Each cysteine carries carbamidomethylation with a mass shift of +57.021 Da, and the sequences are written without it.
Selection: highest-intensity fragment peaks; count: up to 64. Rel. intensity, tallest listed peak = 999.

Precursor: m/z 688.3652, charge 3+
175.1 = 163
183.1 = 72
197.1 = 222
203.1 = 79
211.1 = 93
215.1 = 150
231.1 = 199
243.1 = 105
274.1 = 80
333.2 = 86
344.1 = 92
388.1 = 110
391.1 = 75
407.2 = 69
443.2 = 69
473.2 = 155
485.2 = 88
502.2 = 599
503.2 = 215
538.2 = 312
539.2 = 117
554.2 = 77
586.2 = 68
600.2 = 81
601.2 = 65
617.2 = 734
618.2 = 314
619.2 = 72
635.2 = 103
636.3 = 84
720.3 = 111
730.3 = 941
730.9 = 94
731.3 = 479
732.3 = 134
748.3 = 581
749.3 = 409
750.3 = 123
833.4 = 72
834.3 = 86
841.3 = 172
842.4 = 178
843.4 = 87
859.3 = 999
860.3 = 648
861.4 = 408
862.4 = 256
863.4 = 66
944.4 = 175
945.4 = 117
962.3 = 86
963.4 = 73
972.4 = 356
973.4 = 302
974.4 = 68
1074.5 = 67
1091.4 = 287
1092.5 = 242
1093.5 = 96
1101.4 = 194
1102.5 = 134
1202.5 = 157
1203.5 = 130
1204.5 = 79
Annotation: y(1) (175.1); y(2) (274.1); y(3) (388.1); b(3) (391.1); b(8)-NH3²⁺ or b(8)-H2O²⁺ (473.2); y(4)-NH3 (485.2); y(4) (502.2); y(4) M+1 (503.2); b(4) (538.2); b(4) M+1 (539.2); y(5)-NH3 (600.2); y(5) (617.2); y(5) M+1 (618.2); b(5) (635.2); a(6) (720.3); y(6) (730.3); b(6) (748.3); a(7) (833.4); y(7)-H2O (841.3); y(7)-NH3 (842.4); y(7) (859.3); y(7) M+1 (860.3); b(8)-H2O (944.4); b(8)-H2O M+1 (945.4); b(8) (962.3); y(8) (972.4); b(9)-NH3 (1074.5); b(9) (1091.4); b(9) M+1 (1092.5); y(9) (1101.4); y(9) M+1 (1102.5); y(10) (1202.5); y(10) M+1 (1203.5)
Ranked matches:
- KFDFPIITEIEIDNNVR (confidence 99%)
Mass error: +0.1 ppm
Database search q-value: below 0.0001
Organism: Trichodesmium erythraeum

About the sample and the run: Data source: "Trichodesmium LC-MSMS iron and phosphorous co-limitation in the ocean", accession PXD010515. Species: Trichodesmium erythraeum IMS101. Conditions of this sample: strain: IMS101. Enzyme used for proteolysis: trypsin. Instrument = Orbitrap Fusion. MS2 resolution: low (0.5 m/z tolerance).